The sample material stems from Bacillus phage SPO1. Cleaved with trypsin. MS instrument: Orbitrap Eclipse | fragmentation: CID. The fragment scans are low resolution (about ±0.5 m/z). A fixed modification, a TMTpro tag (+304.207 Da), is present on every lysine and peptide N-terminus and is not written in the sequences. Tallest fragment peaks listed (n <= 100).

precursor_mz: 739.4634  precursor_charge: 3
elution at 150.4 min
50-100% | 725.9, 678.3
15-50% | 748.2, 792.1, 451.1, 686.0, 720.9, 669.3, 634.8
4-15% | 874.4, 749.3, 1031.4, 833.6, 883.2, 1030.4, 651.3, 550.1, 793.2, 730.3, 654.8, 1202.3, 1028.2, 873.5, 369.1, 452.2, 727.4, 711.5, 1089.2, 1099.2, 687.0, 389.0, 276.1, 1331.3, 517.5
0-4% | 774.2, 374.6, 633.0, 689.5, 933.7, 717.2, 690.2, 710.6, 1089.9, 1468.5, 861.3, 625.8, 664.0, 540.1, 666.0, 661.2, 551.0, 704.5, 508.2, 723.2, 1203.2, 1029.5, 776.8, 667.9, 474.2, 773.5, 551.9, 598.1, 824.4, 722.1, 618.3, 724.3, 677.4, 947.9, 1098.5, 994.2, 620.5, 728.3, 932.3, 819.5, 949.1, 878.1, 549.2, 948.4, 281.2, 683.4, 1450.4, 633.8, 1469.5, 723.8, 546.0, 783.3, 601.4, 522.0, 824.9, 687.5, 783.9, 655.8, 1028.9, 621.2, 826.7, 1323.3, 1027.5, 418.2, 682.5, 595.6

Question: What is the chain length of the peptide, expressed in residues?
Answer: Residue count: 12.

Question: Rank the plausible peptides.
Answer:
1. KPISSFSIPTVK	0.99

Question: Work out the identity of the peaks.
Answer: 451.1 -> y1 | 452.2 -> y1 isotope | 550.1 -> y2 | 551.0 -> y2 isotope | 634.8 -> b6^2 | 651.3 -> y3 | 669.3 -> b7-H2O^2 | 678.3 -> b7^2 | 725.9 -> b8-H2O^2 | 730.3 -> y4-H2O | 748.2 -> y4 | 749.3 -> y4 isotope | 833.6 -> b10^2 | 861.3 -> y5 | 874.4 -> b11-H2O^2 | 883.2 -> b11^2 | 948.4 -> y6

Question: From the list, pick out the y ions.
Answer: y1, y2, y3, y4, y5 and y6.

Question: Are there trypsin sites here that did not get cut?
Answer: None were missed.